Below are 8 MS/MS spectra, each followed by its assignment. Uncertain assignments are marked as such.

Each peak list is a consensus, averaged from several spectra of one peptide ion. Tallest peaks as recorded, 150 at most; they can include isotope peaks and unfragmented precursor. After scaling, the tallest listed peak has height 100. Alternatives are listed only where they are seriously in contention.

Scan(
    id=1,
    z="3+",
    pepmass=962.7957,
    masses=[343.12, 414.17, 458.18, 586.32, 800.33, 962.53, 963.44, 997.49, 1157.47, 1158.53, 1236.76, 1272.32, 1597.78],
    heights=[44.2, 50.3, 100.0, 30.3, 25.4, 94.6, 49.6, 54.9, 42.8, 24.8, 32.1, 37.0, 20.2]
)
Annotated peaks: 458.18 y4 | 586.32 y5 +K | 997.49 y9 | 1157.47 y10 +C[Carbamidomethyl] | 1597.78 y14 | 1236.76 y21 2+ | 1272.32 y22 2+ +A | 343.12 b3 +TLQ | 414.17 b4 +A | 800.33 b7-H2O | 1158.53 y10 iso1
Ranking:
- TLQALQYVQEN[Deamidated]PDEVC[Carbamidomethyl]PAGWKPGER	30%
- TLQALQYVQ[Deamidated]ENPDEVC[Carbamidomethyl]PAGWKPGER	30%
- TLQALQ[Deamidated]YVQENPDEVC[Carbamidomethyl]PAGWKPGER	20%
- TLQ[Deamidated]ALQYVQENPDEVC[Carbamidomethyl]PAGWKPGER	10%
The fragments leave the site open.

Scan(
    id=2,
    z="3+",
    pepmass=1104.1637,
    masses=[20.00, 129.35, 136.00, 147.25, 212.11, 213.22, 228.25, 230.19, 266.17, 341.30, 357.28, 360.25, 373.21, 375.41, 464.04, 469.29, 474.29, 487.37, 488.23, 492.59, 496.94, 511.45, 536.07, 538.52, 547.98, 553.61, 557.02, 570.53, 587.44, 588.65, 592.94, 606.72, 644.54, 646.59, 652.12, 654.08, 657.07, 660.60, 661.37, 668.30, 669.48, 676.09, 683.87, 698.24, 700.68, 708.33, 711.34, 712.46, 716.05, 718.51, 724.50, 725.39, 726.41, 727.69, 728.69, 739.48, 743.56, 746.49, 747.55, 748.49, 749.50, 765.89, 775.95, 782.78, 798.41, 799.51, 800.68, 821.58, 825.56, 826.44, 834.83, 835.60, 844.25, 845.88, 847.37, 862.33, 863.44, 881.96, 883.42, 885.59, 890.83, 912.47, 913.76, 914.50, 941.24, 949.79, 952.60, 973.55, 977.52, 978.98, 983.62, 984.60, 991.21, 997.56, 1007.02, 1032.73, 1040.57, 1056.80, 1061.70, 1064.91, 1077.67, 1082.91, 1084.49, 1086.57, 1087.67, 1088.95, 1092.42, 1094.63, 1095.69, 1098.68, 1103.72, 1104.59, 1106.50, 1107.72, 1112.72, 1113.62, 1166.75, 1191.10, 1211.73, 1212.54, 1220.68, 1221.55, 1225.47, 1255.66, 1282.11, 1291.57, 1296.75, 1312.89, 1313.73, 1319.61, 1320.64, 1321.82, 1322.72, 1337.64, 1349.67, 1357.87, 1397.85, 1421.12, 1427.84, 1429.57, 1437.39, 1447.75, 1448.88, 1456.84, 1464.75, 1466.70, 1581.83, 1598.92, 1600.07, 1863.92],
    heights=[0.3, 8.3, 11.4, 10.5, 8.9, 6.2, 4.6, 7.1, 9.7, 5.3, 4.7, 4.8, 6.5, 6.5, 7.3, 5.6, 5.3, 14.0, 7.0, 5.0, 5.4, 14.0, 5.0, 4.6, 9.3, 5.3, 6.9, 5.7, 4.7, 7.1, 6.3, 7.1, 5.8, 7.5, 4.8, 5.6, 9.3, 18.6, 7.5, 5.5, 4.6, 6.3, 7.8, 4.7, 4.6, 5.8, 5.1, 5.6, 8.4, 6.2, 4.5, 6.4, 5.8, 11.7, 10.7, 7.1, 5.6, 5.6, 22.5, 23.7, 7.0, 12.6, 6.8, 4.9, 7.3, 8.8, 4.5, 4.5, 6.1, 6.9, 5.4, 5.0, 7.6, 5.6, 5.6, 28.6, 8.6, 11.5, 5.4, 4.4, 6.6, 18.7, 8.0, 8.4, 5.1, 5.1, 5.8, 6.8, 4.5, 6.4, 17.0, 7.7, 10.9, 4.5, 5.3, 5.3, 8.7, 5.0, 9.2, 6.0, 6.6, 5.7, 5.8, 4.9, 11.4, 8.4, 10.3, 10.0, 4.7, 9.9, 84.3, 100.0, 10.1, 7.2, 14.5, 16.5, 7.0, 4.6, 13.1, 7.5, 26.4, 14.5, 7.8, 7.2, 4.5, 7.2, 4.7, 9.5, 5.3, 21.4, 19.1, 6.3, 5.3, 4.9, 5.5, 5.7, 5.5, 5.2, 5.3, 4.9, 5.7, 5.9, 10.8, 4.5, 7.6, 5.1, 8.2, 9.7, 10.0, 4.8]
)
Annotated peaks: 147.25 y1 +K | 511.45 y4 +HQV | 711.34 y6 +SI | 825.56 y7 +N | 912.47 y8 +S | 983.62 y9 +A | 492.59 y9 2+ | 1112.72 y10 +E | 557.02 y10 2+ | 1211.73 y11 +V | 1312.89 y12 +T | 657.07 y12 2+ | 1427.84 y13 +D | 881.96 y16 2+ +YGN[Deamidated] | 588.65 y16 3+ | 1863.92 y17 +T | 1225.47 y22 2+ | 373.21 b3 +RSE | 487.37 b4 +N | 747.55 b6 +M[Oxidation]I | 862.33 b7 +D | 1106.50 b9 +ED | 1220.68 b10 +N | 1319.61 b11 +V | 660.60 b11 2+ | 1447.75 b12 +Q | 724.50 b12 2+ | 228.25 y2-H2O | 357.28 y3-NH3 | 469.29 b4-H2O | 973.55 b8-H2O | 129.35 a1 or y1-H2O | 991.21 b17-H2O 2+ or b8 | 136.00 imm(Y) | 863.44 b7 iso1 | 984.60 y9 iso1 | 1212.54 y11 iso1 | 1221.55 b10 iso1 | 1313.73 y12 iso1 | 1320.64 b11 iso1
Ranking:
- RSENM[Oxidation]IDEDNVQTYGN[Deamidated]DTVEASNSIHQVK	40%
- RSENM[Oxidation]IDEDN[Deamidated]VQTYGNDTVEASNSIHQVK	35%
- RSENM[Oxidation]IDEDNVQ[Deamidated]TYGNDTVEASNSIHQVK	20%
The fragments leave the site open.

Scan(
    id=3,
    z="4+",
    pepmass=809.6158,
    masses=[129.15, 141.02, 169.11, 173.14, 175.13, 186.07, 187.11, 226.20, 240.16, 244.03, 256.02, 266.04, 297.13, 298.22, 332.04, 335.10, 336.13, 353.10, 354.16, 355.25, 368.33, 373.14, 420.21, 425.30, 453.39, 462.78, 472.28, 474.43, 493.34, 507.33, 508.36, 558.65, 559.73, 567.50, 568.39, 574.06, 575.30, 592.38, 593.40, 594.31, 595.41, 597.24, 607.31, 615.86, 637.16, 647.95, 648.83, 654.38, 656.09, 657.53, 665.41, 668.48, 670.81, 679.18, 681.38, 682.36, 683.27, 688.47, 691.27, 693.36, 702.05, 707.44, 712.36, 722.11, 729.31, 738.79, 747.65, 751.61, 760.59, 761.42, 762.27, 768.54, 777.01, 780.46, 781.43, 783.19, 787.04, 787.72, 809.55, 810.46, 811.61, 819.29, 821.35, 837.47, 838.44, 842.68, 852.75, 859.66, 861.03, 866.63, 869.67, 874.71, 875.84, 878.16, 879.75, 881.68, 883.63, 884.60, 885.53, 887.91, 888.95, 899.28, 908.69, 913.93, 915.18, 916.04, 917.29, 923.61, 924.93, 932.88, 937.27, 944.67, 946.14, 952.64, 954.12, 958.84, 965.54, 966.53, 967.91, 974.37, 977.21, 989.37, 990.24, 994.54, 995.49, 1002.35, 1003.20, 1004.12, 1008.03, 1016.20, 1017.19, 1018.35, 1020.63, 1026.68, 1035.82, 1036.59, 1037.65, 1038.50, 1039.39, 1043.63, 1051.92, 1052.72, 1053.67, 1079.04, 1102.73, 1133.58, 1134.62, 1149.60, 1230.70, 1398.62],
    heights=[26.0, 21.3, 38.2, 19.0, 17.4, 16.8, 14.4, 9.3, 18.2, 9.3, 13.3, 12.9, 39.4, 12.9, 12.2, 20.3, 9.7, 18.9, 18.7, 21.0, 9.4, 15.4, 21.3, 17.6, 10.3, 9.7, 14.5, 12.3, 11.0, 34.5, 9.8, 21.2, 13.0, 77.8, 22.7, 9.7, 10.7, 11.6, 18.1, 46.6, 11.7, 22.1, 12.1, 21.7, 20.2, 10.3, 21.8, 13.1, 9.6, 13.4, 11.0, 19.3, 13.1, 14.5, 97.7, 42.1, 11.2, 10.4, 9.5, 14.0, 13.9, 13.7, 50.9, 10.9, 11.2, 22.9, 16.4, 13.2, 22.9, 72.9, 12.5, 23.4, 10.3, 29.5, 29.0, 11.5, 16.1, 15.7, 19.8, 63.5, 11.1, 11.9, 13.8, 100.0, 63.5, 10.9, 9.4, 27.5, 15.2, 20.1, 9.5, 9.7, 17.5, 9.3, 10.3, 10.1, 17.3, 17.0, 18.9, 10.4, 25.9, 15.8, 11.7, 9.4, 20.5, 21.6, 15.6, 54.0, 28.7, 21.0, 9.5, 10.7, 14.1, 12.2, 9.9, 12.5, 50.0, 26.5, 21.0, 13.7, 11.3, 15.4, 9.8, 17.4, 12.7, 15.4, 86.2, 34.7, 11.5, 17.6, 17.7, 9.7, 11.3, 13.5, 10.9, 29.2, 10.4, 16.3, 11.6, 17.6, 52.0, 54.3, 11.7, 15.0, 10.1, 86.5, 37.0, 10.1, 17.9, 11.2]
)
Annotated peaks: 420.21 y4 | 507.33 y5 +S | 594.31 y6 +S | 681.38 y7 +S | 780.46 y8 +V | 837.47 y9 +G | 965.54 y10 +Q | 1036.59 y11 +A | 1133.58 y12 +P | 567.50 y12 2+ | 888.95 b17 2+ | 1051.92 b21 2+ | 607.31 b6-H2O | 883.63 b18-H3PO4 2+ | 923.61 b18-H2O 2+ | 1003.20 b21-H3PO4 2+ | 175.13 y1 or y3 2+ | 508.36 y5 iso1 | 595.41 y6 iso1 | 838.44 y9 iso1 | 966.53 y10 iso1 | 1037.65 y11 iso1 | 1134.62 y12 iso1
Ranking:
- TNSQGHGHGHPHPS[Phospho]PPASPAAPAQGVSSSASSR	50%
- TNS[Phospho]QGHGHGHPHPSPPASPAAPAQGVSSSASSR	20%
- T[Phospho]NSQGHGHGHPHPSPPASPAAPAQGVSSSASSR	20%
- TNSQGHGHGHPHPSPPAS[Phospho]PAAPAQGVSSSASSR	10%
The fragments leave the site open.

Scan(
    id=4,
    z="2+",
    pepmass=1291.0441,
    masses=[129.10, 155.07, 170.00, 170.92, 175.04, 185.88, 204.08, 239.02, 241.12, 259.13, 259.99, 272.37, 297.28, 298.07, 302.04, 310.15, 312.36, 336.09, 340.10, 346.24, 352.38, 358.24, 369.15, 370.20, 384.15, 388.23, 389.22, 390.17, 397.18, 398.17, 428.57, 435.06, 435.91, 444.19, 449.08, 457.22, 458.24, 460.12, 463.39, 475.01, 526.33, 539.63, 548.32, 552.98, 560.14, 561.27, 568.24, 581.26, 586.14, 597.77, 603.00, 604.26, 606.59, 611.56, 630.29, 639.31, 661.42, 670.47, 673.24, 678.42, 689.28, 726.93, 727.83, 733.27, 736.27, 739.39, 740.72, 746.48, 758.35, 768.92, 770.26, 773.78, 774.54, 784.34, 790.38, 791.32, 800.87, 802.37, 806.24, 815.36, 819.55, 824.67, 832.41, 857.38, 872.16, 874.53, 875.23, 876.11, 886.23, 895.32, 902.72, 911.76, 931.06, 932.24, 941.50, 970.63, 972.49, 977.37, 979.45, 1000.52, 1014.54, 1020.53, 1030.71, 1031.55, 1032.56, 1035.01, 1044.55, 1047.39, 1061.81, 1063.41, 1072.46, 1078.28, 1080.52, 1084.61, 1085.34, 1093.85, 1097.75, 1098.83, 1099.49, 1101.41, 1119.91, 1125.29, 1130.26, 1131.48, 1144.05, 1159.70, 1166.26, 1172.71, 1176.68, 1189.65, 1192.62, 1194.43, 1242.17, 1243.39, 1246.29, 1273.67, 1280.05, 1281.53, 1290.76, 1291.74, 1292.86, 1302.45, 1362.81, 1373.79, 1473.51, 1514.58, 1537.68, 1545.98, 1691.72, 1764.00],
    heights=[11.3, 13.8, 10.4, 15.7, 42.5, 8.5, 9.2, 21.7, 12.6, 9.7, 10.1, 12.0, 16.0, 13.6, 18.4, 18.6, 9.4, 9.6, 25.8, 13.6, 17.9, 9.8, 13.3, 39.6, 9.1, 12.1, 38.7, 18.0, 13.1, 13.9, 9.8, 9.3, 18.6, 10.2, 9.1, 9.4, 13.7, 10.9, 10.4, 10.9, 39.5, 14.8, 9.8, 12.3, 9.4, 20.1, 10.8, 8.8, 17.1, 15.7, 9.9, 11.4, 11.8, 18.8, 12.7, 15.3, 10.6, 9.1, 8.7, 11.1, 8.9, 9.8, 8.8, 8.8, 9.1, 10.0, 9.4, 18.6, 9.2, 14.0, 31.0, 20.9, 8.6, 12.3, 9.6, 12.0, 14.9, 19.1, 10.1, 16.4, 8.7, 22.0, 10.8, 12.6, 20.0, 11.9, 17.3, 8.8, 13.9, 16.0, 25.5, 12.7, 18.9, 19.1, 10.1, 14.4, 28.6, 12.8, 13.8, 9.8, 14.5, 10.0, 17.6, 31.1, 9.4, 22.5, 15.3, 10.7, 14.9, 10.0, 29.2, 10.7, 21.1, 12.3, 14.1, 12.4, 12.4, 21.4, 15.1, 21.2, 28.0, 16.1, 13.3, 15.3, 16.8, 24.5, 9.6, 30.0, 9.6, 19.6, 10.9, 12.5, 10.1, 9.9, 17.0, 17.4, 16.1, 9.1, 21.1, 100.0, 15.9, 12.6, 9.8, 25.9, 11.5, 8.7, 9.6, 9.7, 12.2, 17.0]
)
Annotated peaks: 175.04 y1 +R | 389.22 y3 +TI | 526.33 y4 +H | 689.28 y5 +Y | 746.48 y6 +G | 874.53 y7 +Q | 1030.71 y9 +VG | 1159.70 y10 +E | 346.24 b3 +SEE | 475.01 b4 +E | 604.26 b5 +E | 733.27 b6 +E | 857.38 y7-NH3 | 457.22 b4-H2O | 586.14 b5-H2O
Ranking:
- SEEEEESSEEQEEVGQGYHTIR	99%
Elemental formula: C104H157N29O48; Monoisotopic mass: 2580.0736 Da; Bonds covered: 12 of 21

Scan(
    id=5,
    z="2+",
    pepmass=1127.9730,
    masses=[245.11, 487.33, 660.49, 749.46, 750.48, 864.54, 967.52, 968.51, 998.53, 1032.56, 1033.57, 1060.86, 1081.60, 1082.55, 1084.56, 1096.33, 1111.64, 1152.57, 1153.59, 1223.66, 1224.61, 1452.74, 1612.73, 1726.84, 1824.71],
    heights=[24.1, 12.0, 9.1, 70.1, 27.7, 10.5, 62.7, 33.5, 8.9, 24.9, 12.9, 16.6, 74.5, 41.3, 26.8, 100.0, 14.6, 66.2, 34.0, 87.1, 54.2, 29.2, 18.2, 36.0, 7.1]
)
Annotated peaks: 749.46 y6 | 967.52 y8 +SM | 1081.60 y9 +N | 1152.57 y10 +A | 1223.66 y11 +A | 1452.74 y13 +ND | 1612.73 y14 +C[Carbamidomethyl] | 1726.84 y16 +GG | 1032.56 b10 | 660.49 y5-H2O | 750.48 y6 iso1 | 968.51 y8 iso1 | 1033.57 b10 iso1 | 1082.55 y9 iso1 | 1153.59 y10 iso1 | 1224.61 y11 iso1
Ranking:
- VPM[Oxidation]ANGGC[Carbamidomethyl]NDAANSMAQNFNR	90%
Elemental formula: C88H139N31O33S3; Monoisotopic mass: 2253.9314 Da; Bonds covered: 8 of 20

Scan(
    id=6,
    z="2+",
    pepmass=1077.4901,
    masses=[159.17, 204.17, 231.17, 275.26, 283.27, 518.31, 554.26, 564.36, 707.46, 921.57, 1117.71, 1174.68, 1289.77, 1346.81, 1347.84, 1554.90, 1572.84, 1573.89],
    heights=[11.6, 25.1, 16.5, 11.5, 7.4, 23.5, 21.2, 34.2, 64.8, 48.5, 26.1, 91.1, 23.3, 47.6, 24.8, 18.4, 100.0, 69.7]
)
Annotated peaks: 204.17 y2 +GK | 707.46 y7 | 921.57 y9 +TI | 1117.71 y11 +PV | 1174.68 y12 +G | 1289.77 y13 +N[Deamidated] | 1346.81 y14 +G | 1572.84 y16 +PE | 1554.90 y16-H2O | 231.17 b2-H2O | 564.36 b5-H2O | 554.26 a5 | 1347.84 y14 iso1 | 1573.89 y16 iso1
Ranking:
- TM[Oxidation]FDAPEGN[Deamidated]GPVTIDLGSMGK	90%
Elemental formula: C91H144N22O34S2; Monoisotopic mass: 2152.9657 Da; Bonds covered: 8 of 20

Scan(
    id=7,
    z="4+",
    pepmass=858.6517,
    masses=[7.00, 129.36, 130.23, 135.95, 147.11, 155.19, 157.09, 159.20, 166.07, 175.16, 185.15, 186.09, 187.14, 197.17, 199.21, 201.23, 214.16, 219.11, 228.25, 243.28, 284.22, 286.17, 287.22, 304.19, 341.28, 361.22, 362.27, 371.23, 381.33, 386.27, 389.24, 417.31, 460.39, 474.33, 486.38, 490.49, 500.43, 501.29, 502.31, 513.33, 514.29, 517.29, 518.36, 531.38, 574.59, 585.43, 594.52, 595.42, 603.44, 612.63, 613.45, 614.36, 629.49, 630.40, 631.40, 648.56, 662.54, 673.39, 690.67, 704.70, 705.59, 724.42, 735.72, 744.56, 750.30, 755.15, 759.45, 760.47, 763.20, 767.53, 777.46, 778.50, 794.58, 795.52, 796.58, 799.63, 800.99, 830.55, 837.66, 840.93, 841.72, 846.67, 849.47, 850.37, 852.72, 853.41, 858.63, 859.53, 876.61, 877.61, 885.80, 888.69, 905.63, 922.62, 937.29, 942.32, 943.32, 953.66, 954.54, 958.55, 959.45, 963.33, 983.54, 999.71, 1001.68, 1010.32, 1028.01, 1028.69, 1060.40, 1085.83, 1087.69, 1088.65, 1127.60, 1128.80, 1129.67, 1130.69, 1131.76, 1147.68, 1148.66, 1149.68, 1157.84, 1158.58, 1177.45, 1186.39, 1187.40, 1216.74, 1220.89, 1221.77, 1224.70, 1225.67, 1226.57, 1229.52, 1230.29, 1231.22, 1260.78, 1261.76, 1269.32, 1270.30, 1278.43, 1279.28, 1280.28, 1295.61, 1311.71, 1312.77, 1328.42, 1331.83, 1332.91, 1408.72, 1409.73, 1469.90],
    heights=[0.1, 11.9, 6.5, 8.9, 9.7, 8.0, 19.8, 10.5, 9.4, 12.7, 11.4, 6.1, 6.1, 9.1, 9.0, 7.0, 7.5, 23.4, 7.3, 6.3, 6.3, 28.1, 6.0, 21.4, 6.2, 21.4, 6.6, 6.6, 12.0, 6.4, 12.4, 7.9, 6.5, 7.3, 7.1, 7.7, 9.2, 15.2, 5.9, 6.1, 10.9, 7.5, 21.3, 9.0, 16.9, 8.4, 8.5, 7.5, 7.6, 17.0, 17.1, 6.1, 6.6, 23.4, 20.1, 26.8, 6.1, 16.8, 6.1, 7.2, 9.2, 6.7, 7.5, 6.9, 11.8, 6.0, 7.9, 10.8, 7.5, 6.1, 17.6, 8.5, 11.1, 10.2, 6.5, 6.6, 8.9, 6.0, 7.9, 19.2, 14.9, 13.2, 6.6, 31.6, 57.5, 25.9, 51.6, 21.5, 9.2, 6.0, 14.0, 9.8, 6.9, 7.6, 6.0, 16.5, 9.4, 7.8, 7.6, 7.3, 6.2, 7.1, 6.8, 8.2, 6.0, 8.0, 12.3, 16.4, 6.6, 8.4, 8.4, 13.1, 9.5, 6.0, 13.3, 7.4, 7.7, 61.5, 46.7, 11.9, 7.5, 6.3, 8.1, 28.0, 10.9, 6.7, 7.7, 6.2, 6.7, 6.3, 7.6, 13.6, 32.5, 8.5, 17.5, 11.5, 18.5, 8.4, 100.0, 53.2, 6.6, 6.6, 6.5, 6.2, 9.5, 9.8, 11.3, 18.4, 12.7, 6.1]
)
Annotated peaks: 381.33 y3 +SFK | 518.36 y4 +H | 794.58 y6 +YI | 922.62 y7 +Q | 1148.66 y9 +PQ[Deamidated] | 1261.76 y10 +L | 1332.91 y11 +A | 1469.90 y12 +H | 849.47 y14 2+ +VE | 1028.69 y17 2+ +GDW | 1129.67 y19 2+ +SD | 1230.29 y22 2+ +SGG | 1278.43 y23 2+ +P | 852.72 y23 3+ | 1328.42 y24 2+ +V | 175.16 b2 +SS | 304.19 b3 +E | 417.31 b4 +I | 531.38 b5 +N | 630.40 b6 +V | 777.46 b7 +M[Oxidation] | 876.61 b8 +V | 501.29 y4-NH3 | 157.09 b2-H2O | 286.17 b3-H2O | 513.33 b5-H2O | 514.29 b5-NH3 | 759.45 b7-H2O | 147.11 y1 or a2 | 389.24 a4 or b7 2+ | 613.45 y5-H2O or b6-NH3 | 159.20 imm(W) | 502.31 y4-NH3 iso1 | 778.50 b7 iso1 | 877.61 b8 iso1 | 1149.68 y9 iso1
Ranking:
- SSEINVM[Oxidation]VPSGGSDGDWVEHALPQ[Deamidated]QYIHSFK	80%
- SSEINVM[Oxidation]VPSGGSDGDWVEHALPQQ[Deamidated]YIHSFK	20%
The fragments leave the site open.

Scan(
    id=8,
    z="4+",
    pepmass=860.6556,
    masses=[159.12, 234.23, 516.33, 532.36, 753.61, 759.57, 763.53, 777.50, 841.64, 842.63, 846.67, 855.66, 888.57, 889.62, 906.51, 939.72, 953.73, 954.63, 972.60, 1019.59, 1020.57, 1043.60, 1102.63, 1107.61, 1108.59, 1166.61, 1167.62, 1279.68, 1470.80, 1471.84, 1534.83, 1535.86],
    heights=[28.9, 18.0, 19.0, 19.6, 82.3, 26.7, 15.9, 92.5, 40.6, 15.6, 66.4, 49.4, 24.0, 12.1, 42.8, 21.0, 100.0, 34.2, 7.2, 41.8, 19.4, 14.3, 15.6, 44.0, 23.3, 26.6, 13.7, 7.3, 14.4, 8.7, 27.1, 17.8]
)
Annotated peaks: 234.23 y2 +SK | 777.50 y7 | 906.51 y8 +E | 1019.59 y9 +I | 1166.61 y10 +M[Oxidation] | 1279.68 y11 +L | 1534.83 y14 +PGT | 516.33 b4 | 855.66 b14 2+ | 953.73 b16 2+ +PV | 888.57 y8-H2O or b23 3+ | 159.12 imm(W) | 1167.62 y10 iso1 | 1535.86 y14 iso1
Ranking:
- RLMDYGFHAPTM[Oxidation]SWPVPGTLM[Oxidation]IEPTESESK	45%
- RLM[Oxidation]DYGFHAPTMSWPVPGTLM[Oxidation]IEPTESESK	40%
- another sequence or form	15%
The fragments leave the site open.

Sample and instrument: The sample material stems from Zea mays. The fragments were produced by HCD. Expect fragment mass errors of up to 0.5 m/z.